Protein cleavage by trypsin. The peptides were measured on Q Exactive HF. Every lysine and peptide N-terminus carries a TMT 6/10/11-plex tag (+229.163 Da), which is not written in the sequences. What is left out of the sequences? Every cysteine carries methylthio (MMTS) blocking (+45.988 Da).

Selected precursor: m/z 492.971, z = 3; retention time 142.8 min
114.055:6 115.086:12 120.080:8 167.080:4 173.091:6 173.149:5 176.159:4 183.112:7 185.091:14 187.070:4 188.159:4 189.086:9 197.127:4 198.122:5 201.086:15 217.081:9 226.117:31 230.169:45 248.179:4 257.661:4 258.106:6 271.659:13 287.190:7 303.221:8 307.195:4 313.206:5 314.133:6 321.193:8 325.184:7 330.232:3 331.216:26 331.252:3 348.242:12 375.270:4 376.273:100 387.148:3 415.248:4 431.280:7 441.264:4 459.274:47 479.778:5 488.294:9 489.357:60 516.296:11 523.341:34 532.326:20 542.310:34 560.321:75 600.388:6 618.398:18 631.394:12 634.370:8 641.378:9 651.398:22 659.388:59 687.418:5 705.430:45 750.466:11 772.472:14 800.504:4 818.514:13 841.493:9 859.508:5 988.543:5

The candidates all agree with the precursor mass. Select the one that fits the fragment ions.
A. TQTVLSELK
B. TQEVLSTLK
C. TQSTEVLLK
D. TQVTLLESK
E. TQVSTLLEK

A; TQTVLSELK. Count of matched b and y ions: 12 for A, 5 for B, 5 for C, 7 for D and 5 for E.

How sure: near certain, 99%
What each peak is: y1 at 376.273, b3 at 560.321, y2 at 489.357, b4 at 659.388, b2 at 459.274, y4 at 705.430, tag ion at 230.169, b3-H2O at 542.310, b1 at 331.216, a3 at 532.326, y3 at 618.398, b5 at 772.472, y5 at 818.514, a4 at 631.394, b4-H2O at 641.378, internal SE at 217.081, internal SE-CO at 189.086, b6-H2O at 841.493, a1 at 303.221, a2 at 431.280, y3-H2O at 600.388, b7 at 988.543, y4-H2O at 687.418, b6 at 859.508, b2-H2O at 441.264, y5-H2O at 800.504